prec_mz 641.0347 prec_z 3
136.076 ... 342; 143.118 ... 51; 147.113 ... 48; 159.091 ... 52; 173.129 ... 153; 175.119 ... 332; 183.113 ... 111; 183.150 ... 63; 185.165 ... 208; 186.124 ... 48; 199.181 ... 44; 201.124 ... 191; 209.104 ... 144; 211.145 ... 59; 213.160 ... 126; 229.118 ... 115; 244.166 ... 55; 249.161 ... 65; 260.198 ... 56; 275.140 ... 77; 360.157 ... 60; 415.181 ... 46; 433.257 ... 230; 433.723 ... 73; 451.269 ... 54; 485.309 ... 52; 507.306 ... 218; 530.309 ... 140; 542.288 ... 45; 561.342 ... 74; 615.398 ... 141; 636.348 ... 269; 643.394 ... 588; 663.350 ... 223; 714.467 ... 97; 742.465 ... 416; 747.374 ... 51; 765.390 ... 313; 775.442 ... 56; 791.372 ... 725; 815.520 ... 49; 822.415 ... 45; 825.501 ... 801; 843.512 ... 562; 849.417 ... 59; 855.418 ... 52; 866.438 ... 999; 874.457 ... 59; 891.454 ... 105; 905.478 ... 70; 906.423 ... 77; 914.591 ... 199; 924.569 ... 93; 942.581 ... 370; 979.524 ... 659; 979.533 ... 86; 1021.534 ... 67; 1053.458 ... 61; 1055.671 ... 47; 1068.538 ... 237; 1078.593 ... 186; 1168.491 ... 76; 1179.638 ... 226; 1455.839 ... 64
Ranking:
* RIYPIVTVITEEGFKR, probability 99%
Theoretical neutral mass: 1920.0833 Da | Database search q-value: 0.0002 | Observed mass: 1920.082 Da
Fragment assignments:
m/z 175.119: y1
m/z 507.306: y4
m/z 636.348: y5
m/z 765.390: y6
m/z 866.438: y7
m/z 433.723: y7(2+)
m/z 979.524: y8
m/z 1078.593: y9
m/z 1179.638: y10
m/z 433.257: b3
m/z 530.309: b4
m/z 643.394: b5
m/z 742.465: b6
m/z 843.512: b7
m/z 942.581: b8
m/z 1055.671: b9
m/z 747.374: y6-H2O
m/z 849.417: y7-NH3
m/z 825.501: b7-H2O
m/z 924.569: b8-H2O
m/z 615.398: a5
m/z 714.467: a6
m/z 815.520: a7
m/z 914.591: a8
m/z 173.129: VT-CO internal
m/z 183.113: VT-H2O internal
m/z 183.150: PI-CO internal
m/z 185.165: IV-CO internal
m/z 201.124: VT internal
m/z 211.145: PI internal
m/z 213.160: IV internal
m/z 136.076: Y immonium

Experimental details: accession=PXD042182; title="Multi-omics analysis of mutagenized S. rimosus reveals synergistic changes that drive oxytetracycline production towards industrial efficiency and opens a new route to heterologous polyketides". Biological source: Streptomyces rimosus subsp. rimosus. Proteolytic enzyme: trypsin. Analysis was carried out on Q Exactive HF. Fragment peaks have been charge-reduced to 1+ wherever their charge could be determined.